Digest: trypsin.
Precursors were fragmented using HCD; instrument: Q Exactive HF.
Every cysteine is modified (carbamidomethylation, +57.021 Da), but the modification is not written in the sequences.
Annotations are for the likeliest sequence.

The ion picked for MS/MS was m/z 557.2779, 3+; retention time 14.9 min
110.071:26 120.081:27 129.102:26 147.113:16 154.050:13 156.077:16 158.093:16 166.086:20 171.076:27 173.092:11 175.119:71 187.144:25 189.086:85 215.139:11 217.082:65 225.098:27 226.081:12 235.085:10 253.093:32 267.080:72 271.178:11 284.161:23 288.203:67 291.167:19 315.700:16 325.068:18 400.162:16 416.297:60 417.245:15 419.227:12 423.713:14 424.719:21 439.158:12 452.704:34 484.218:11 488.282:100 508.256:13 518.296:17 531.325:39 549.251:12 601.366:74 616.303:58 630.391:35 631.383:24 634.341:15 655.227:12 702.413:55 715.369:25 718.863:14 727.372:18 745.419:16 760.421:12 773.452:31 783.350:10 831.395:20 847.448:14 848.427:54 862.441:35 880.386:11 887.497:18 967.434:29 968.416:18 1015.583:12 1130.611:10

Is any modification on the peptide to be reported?
No modification to report.

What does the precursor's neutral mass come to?
Subtract 1.00728 from the m/z and multiply the result by 3: 1668.812 Da.

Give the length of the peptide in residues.
It contains 15 residues.

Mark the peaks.
175.119 (y1); 288.203 (y2); 417.245 (y3); 488.282 (y4); 601.366 (y5); 702.413 (y6); 773.452 (y7); 887.497 (y8); 1015.583 (y9); 1130.611 (y10); 634.341 (y11^2); 727.372 (y13^2); 217.082 (b2); 655.227 (b6); 158.093 (y1-NH3); 271.178 (y2-NH3); 718.863 (y13-NH3^2); 189.086 (a2); 173.092 (internal AT); 187.144 (internal TI-CO); 215.139 (internal TI); 225.098 (internal DH-CO); 253.093 (internal DH); 439.158 (internal ADHD); 110.071 (imm H)

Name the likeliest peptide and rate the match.
  SEADHDKNATIAELR, 99%

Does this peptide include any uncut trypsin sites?
1 left uncut: after K7.

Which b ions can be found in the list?
b2 and b6.

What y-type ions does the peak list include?
y1, y2, y3, y4, y5, y6, y7, y8, y9, y10, y11 and y13.

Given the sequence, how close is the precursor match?
We calculate m/z 557.2762, so the error is +3.1 ppm.